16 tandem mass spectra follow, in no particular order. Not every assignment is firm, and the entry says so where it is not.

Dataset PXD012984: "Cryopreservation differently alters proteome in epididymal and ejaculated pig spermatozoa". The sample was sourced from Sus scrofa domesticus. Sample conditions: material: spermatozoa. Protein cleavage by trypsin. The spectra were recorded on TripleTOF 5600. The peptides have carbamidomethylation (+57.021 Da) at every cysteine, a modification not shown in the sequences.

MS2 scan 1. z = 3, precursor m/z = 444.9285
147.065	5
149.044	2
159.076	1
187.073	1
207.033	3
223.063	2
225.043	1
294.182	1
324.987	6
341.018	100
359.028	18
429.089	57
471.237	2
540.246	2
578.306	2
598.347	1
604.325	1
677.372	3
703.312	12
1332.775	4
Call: KSLLSSLEEAKK
Confidence: 60%
Runners-up: other (prob. 40%)
Explained peaks: b6-H2O 598.35; y5 604.33; parent 1332.78

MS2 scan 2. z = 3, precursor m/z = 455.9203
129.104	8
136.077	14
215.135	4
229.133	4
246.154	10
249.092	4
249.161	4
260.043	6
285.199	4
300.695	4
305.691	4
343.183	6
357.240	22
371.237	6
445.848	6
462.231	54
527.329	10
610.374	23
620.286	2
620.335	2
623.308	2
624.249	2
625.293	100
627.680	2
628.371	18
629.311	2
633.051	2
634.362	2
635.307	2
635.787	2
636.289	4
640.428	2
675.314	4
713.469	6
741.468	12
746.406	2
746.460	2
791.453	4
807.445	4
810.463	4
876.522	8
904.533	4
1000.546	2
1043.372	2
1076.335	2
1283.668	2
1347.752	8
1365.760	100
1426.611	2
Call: RKLETLYSEAR
Confidence: 99%
Bond coverage: 6 of 10; Order not shown by the fragments: R1-K2, L3-E4, S8-E9, A10-R11
Explained peaks: immonium Y 136.08; y2-NH3 229.13; y2 246.15; b2 285.20; b5-H2O^2 305.69; b6^2 371.24; y4 462.23; b4 527.33; b5-H2O 610.37; y5 625.29; b5 628.37; a6 713.47; b6 741.47; b7 904.53

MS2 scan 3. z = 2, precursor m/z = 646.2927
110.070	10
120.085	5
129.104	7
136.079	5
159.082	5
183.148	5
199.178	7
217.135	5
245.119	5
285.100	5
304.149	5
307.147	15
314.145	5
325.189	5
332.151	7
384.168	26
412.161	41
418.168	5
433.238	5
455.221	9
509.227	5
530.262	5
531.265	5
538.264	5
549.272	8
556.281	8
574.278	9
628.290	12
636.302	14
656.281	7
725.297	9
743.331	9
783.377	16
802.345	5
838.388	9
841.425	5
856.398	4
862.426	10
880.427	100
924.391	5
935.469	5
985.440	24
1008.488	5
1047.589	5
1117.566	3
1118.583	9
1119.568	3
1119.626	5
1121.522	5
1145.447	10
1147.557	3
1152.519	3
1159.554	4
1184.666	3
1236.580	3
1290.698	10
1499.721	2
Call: (pyro)-QYHPFSLECK
Confidence: 99%
Bond coverage: 6 of 9; Order not shown by the fragments: Q1-H3, C9-K10
Explained peaks: immonium H 110.07; y2 307.15; a3 384.17; b3 412.16; y3-H2O 418.17; y4-H2O 531.27; y4 549.27; a5 628.29; y5 636.30; b5 656.28; b6-H2O 725.30; y6 783.38; b7-H2O 838.39; b7 856.40; y7-H2O 862.43; y7 880.43; b8 985.44

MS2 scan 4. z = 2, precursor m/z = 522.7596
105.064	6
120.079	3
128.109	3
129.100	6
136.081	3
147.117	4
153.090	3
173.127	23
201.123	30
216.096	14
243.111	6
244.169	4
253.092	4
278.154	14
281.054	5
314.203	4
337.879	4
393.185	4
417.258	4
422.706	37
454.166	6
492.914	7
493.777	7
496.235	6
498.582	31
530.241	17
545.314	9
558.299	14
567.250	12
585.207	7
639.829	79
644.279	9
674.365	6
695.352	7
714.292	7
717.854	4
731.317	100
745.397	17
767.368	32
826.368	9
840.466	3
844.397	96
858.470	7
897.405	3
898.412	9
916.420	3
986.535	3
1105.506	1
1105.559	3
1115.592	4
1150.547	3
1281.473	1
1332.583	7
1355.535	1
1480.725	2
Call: SLISNHDMK
Confidence: 99%
Bond coverage: 7 of 8; Protein's organism: Sus scrofa; Order not shown by the fragments: S1-L2
Explained peaks: a2 173.13; b2 201.12; int(HD) 253.09; y2 278.15; b3 314.20; y3 393.19; y7^2 422.71; int(SNHD) 454.17; y4 530.24; y5 644.28; y6-NH3 714.29; y6 731.32; b7 767.37; y7 844.40; b8 898.41

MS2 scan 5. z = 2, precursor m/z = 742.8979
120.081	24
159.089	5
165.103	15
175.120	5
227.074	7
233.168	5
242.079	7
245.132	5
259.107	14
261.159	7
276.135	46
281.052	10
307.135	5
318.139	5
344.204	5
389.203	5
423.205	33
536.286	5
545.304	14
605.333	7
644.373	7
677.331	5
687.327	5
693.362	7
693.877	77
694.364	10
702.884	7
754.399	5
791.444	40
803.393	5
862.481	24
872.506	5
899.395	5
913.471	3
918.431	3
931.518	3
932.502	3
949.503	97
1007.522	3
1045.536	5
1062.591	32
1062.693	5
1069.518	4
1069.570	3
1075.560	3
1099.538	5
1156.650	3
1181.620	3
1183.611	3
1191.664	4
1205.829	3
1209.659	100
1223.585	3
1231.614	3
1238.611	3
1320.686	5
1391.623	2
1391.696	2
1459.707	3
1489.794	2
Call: FQFLSAFVEQLR
Confidence: 99%
Bond coverage: 9 of 11; Order not shown by the fragments: F1-Q2, Q10-L11
Explained peaks: immonium F 120.08; y1 175.12; b2-NH3 259.11; int(FL) 261.16; b2 276.14; b3 423.21; b4 536.29; y4 545.30; y10^2 605.33; y5 644.37; b6-NH3 677.33; b6 694.36; y6 791.44; y7 862.48; y8-H2O 931.52; y8-NH3 932.50; y8 949.50; y9 1062.59; b9 1069.52; y10-H2O 1191.66; y10 1209.66; y11-NH3 1320.69

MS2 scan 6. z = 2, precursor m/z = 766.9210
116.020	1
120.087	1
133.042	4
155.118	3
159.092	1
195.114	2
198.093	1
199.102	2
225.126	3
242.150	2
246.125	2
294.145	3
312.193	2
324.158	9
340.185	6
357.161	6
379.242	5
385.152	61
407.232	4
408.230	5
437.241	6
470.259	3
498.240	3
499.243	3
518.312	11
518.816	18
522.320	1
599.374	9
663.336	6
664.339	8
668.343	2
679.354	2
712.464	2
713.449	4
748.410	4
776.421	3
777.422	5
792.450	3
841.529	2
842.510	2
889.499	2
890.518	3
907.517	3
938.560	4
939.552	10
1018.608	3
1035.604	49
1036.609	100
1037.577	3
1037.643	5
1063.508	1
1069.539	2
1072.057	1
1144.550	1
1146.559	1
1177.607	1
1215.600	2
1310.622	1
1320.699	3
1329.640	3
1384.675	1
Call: (pyro)-QICIPPELPELLK
Confidence: 99%
Bond coverage: 6 of 12; Protein's organism: Sus scrofa; Order not shown by the fragments: Q1-I2, P6-E7, P9-K13
Explained peaks: immonium C(cam) 133.04; b2 225.13; int(PPE) 324.16; int(PEL) 340.19; a3 357.16; b3 385.15; int(IPPE) 437.24; b4 498.24; y9^2 518.31; y5 599.37; int(PPELPE) 663.34; y6 712.46; y8 938.56; y9 1035.60

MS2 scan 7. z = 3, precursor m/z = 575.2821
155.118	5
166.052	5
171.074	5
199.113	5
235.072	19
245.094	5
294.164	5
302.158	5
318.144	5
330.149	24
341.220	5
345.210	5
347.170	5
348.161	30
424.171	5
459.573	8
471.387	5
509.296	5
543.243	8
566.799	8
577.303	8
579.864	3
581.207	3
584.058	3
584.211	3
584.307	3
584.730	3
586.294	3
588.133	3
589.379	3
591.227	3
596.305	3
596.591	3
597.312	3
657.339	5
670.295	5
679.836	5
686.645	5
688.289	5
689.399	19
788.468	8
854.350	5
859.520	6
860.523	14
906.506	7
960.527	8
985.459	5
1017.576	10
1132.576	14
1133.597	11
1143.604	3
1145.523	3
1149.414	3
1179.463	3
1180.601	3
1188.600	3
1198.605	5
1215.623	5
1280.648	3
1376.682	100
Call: M(ox)SIPM(ox)DGTAVITKGDR
Confidence: 90%
Bond coverage: 8 of 15; Protein's organism: Sus scrofa; Order not shown by the fragments: M1-S2, P4-M5, G7-T8, I11-K13, G14-R16
Explained peaks: b2 235.07; b3-H2O 330.15; y3 347.17; b3 348.16; y10^2 509.30; y11^2 566.80; y13-H2O^2 679.84; y6 689.40; y7 788.47; y8 859.52; y10 1017.58; y11 1132.58; y13 1376.68

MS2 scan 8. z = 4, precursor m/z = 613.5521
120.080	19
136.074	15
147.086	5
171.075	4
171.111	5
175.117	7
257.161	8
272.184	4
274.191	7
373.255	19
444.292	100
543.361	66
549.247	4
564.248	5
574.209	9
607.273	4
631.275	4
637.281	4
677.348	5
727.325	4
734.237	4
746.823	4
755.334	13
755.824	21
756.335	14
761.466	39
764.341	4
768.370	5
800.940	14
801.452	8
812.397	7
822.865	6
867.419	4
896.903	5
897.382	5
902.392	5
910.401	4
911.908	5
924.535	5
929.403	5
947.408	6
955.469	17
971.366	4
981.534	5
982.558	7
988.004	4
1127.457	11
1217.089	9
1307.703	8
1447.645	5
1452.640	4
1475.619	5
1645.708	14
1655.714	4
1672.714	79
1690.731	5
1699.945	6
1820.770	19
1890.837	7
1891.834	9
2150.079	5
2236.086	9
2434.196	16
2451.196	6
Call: QSSSSDCVHRPTQGYFAVAVVR
Confidence: 99%
Bond coverage: 13 of 21; Order not shown by the fragments: Q1-S2, D6-C7, H9-R10, P11-Q13, F16-A17
Explained peaks: immonium F 120.08; immonium Y 136.07; y1 175.12; y2-NH3 257.16; y5^2 272.18; y2 274.19; y3 373.26; y4 444.29; y5 543.36; b15^3 564.25; b6-H2O 574.21; b7-H2O 734.24; b14-H2O^2 755.33; b14-NH3^2 755.82; y7 761.47; b14^2 764.34; y14^2 800.94; b16-H2O^2 910.40; y8 924.54; b9-NH3 971.37; y9 981.53; y17^2 988.00; b10-NH3 1127.46; y12 1307.70; b13-H2O 1452.64; b15-H2O 1672.71; b15 1690.73; y15 1699.95; b16-NH3 1820.77; b17-H2O 1890.84; b17-NH3 1891.83; y20 2236.09; parent 2451.20

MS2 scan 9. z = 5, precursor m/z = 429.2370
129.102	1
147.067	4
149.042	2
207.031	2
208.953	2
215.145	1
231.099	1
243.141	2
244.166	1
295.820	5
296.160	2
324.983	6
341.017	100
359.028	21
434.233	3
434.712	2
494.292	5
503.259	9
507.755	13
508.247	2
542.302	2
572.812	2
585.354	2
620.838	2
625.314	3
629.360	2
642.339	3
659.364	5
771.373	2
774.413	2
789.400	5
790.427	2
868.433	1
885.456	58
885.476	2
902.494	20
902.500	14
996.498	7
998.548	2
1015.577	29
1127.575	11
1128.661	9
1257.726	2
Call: KKNTSTELIIEPERPSSGR
Confidence: 90%
Bond coverage: 8 of 18; Order not shown by the fragments: N3-E7, P12-E13, P15-R19
Explained peaks: b2^2 129.10; int(TE) 231.10; y8^3 295.82; y8-H2O^2 434.23; y8-NH3^2 434.71; y5 503.26; y9^2 507.76; b5-NH3 542.30; y11^2 620.84; b11^2 629.36; y6-NH3 642.34; y6 659.36; y7-NH3 771.37; b7 789.40; y8-NH3 868.43; y8 885.46; b8-NH3 885.48; b8 902.49; y9-H2O 996.50; b9-NH3 998.55; b9 1015.58; y10 1127.58; b10 1128.66; b11 1257.73

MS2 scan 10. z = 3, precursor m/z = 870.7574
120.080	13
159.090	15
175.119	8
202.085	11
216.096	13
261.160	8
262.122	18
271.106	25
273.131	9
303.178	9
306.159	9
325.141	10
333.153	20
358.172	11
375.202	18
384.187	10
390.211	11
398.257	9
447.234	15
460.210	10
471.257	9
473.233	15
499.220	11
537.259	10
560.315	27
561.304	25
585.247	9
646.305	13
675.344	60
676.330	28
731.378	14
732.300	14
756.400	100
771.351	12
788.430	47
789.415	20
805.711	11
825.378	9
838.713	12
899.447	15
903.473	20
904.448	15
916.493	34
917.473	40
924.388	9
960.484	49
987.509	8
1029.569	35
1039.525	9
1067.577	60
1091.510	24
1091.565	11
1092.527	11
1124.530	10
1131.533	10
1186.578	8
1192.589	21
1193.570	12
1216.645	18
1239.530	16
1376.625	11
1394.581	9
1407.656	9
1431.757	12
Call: NSSLAEFVQNLSQTMGFPQDQIR
Confidence: 90%
Bond coverage: 9 of 22; Protein's organism: Sus scrofa; Order not shown by the fragments: N1-S2, S3-A5, E6-L11, S12-Q13, P18-I22
Explained peaks: immonium F 120.08; y1 175.12; b2 202.09; b3-H2O 271.11; int(FVQ) 375.20; b4-H2O 384.19; b5 473.23; y9-H2O^2 537.26; b6-NH3 585.25; y6 756.40; y7 903.47; y8 960.48; y9 1091.51; b11-NH3 1186.58; y10 1192.59; y12 1407.66

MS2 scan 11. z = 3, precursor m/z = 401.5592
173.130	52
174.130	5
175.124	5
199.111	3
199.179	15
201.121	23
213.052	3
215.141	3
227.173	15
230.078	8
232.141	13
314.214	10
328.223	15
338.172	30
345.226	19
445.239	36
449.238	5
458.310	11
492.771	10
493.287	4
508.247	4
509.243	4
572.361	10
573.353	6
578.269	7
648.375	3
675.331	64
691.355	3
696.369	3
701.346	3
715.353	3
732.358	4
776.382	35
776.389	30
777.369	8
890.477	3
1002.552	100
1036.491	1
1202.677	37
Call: SLLLTPEHHR
Confidence: 99%
Bond coverage: 6 of 9; Order not shown by the fragments: S1-L2, H8-R10
Explained peaks: a2 173.13; b2 201.12; int(LT) 215.14; b3 314.21; int(LLT) 328.22; y5^2 338.17; y7^2 445.24; y3 449.24; y8-H2O^2 492.77; y4 578.27; y5 675.33; y6 776.38; y8 1002.55

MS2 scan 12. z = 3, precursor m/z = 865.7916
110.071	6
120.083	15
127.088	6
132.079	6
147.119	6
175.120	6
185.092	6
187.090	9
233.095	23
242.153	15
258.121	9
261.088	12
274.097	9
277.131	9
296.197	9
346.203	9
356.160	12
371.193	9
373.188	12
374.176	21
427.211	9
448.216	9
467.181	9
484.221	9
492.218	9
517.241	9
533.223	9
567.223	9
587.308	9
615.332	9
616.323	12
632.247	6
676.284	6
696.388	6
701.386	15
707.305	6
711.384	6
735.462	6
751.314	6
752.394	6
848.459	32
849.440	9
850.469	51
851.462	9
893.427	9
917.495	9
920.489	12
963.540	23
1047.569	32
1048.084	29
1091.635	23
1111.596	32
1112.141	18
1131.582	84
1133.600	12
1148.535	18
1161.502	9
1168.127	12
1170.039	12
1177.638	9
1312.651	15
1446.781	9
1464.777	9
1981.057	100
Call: EMIQLPGTRPILDPADFLGLQDR
Confidence: 90%
Bond coverage: 8 of 22; Order not shown by the fragments: E1-M2, P6-D13, P14-D16, L18-D22
Explained peaks: immonium F 120.08; y1 175.12; a2 233.10; b2 261.09; b3-H2O 356.16; int(MIQ) 373.19; b3 374.18; b4-H2O 484.22; y6 701.39; y7 848.46; y19^2 1047.57; y20^2 1111.60; y10 1131.58; y21^2 1168.13; b13-H2O 1446.78; b13 1464.78; y18 1981.06

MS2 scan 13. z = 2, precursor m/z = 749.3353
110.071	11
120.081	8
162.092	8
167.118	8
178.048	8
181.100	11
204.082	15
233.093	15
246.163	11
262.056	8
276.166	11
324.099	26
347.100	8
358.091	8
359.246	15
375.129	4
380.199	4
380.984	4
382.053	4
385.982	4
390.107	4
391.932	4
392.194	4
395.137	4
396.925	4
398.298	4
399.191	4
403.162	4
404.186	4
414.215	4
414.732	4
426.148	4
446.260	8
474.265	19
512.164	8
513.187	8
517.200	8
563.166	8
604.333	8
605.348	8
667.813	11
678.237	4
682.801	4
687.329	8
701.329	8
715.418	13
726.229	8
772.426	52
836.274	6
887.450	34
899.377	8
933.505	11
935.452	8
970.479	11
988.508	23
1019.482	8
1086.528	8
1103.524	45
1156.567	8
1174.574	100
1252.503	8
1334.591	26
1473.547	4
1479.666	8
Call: YCADTDGQLDLAR
Confidence: 99%
Bond coverage: 10 of 12; Order not shown by the fragments: Q8-L9, A12-R13
Explained peaks: b2 324.10; int(CAD) 347.10; y3 359.25; b3 395.14; y4 474.27; y12^2 667.81; y6 715.42; b6 726.23; y7 772.43; y8 887.45; y9-H2O 970.48; y9 988.51; y10 1103.52; y11-H2O 1156.57; y11 1174.57; b11 1252.50; y12 1334.59

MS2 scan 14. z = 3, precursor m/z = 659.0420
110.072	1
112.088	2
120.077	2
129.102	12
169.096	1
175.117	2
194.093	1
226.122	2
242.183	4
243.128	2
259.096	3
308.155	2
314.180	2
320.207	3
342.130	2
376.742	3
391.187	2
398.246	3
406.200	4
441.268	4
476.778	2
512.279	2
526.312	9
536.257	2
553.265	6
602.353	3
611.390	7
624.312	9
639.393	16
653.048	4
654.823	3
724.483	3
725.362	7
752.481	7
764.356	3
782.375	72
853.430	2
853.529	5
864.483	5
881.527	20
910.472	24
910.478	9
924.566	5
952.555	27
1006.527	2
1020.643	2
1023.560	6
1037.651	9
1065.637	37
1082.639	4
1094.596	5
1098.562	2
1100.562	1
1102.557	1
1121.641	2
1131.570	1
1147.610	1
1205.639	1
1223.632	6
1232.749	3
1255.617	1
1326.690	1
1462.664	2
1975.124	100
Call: RLQQLIEALKGTAFSSGR
Confidence: 99%
Bond coverage: 13 of 17; Order not shown by the fragments: R1-Q3, S15-G17
Explained peaks: immonium R-NH3 112.09; y1 175.12; int(LK) 242.18; b6^2 376.74; b3 398.25; y4 406.20; b7^2 441.27; b8^2 476.78; y10^2 512.28; b4 526.31; y5 553.27; y6 624.31; b5 639.39; parent-H2O^3 653.05; a6 724.48; y7 725.36; b6 752.48; y8-H2O 764.36; y8 782.38; a7 853.53; b7-NH3 864.48; b7 881.53; y9 910.47; a8 924.57; b8 952.56; y10-NH3 1006.53; y10 1023.56; a9 1037.65; b9 1065.64; y11 1094.60; y12-H2O 1205.64; y12 1223.63; b11-H2O 1232.75

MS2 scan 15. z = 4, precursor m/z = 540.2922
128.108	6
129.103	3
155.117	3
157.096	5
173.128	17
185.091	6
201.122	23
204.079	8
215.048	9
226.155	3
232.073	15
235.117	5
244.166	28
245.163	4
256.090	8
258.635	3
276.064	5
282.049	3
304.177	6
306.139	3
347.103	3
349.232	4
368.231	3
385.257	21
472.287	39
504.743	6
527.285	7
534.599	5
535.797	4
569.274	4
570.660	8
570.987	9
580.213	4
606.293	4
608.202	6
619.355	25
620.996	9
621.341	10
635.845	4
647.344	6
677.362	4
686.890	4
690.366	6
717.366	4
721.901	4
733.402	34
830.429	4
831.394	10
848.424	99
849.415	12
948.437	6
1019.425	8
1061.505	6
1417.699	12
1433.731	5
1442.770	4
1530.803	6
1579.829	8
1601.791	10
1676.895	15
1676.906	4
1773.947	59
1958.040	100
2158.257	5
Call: VTPSPPHATM(ox)VSRPQAQIPK
Confidence: 90%
Bond coverage: 8 of 19; Order not shown by the fragments: V1-T2, A8-T9, M10-I18, P19-K20
Explained peaks: y1-H2O 129.10; a2 173.13; b2 201.12; y2-H2O 226.16; y2 244.17; y14^3 527.29; parent-H2O^4 535.80; y17^3 621.00; y11^2 635.85; y12-H2O^2 677.36; y13^2 721.90; y15-NH3^2 830.43; y13 1442.77; y14 1579.83; y15 1676.90; y16 1773.95; y18 1958.04

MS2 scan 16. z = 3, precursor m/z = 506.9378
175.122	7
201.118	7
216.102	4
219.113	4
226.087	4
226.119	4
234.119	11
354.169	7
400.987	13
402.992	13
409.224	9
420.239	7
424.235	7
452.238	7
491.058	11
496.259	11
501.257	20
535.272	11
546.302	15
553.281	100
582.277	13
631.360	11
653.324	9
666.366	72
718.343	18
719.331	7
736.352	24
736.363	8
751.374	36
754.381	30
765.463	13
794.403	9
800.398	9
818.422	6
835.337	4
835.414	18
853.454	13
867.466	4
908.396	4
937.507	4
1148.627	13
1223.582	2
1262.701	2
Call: QELGPGATVLGSPHR
Confidence: 99%
Bond coverage: 11 of 14; Order not shown by the fragments: Q1-E2, P5-G6, P13-H14
Explained peaks: y1 175.12; int(PGA) 226.12; b3-NH3 354.17; y3 409.22; y4 496.26; parent-NH3^3 501.26; y5-H2O 535.27; y11^2 546.30; y5 553.28; b6 582.28; y13^2 631.36; b7 653.32; y6 666.37; b8-H2O 736.36; b8 754.38; b9 853.45; y9 937.51; y12 1148.63